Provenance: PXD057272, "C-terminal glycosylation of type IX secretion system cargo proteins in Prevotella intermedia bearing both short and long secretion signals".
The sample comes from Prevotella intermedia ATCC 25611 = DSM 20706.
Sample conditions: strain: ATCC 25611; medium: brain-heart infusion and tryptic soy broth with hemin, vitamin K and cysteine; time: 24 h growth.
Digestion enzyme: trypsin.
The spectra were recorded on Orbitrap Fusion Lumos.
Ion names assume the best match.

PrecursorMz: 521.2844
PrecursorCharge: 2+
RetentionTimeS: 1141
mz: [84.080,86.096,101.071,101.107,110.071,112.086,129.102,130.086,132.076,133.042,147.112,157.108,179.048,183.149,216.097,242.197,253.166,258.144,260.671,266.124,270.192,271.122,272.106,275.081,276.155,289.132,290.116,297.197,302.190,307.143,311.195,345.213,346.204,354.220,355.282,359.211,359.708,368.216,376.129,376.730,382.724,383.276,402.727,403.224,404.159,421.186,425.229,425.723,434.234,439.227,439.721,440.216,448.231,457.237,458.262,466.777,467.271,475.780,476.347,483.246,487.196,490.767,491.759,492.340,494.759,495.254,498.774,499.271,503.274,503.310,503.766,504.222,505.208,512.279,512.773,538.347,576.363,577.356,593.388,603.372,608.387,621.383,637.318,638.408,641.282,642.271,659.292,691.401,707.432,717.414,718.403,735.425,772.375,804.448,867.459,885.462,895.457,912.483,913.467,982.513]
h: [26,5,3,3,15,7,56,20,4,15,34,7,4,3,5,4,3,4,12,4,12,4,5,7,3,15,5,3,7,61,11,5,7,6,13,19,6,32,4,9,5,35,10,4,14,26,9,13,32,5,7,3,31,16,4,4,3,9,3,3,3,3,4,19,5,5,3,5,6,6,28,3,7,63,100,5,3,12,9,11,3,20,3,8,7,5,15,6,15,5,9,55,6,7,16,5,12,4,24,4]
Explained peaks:
84.080 → Imm-K-NH3
86.096 → Imm-L/I
101.107 → Imm-K
110.071 → Imm-H
112.086 → Imm-R-NH3
129.102 → y1-H2O
130.086 → y1-NH3
133.042 → Imm-C(cam)
147.112 → y1
216.097 → int TN
242.197 → a2
253.166 → b2-NH3
260.671 → b4++
270.192 → b2
275.081 → int NC(cam)
289.132 → y2-H2O
290.116 → y2-NH3
302.190 → b5-H2O++
307.143 → y2
311.195 → b5++
355.282 → a3
359.211 → b6-H2O++
368.216 → b6++
376.129 → int TNC(cam)
383.276 → b3
404.159 → y3-NH3
421.186 → y3
439.227 → b7-H2O++
439.721 → b7-NH3++
448.231 → b7++
503.310 → b4-NH3
504.222 → y4-H2O
505.208 → y4-NH3
512.279 → parent-H2O++
512.773 → parent-NH3++
593.388 → a5
603.372 → b5-H2O
621.383 → b5
641.282 → y5-H2O
642.271 → y5-NH3
659.292 → y5
707.432 → a6
717.414 → b6-H2O
718.403 → b6-NH3
735.425 → b6
772.375 → y6
867.459 → a7
885.462 → y7
895.457 → b7
Peptide matches: {"RLLHTNC(cam)K": 0.99}
Modified residues: carbamidomethylation on C7
Formula: C43H76N16O12S
Calculated mass: 1040.5549 Da
Explained intensity: 71%
Cleavages seen: 7 of 7
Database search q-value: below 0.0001
Measured neutral mass: 1040.554 Da
Stretches of unproven order: none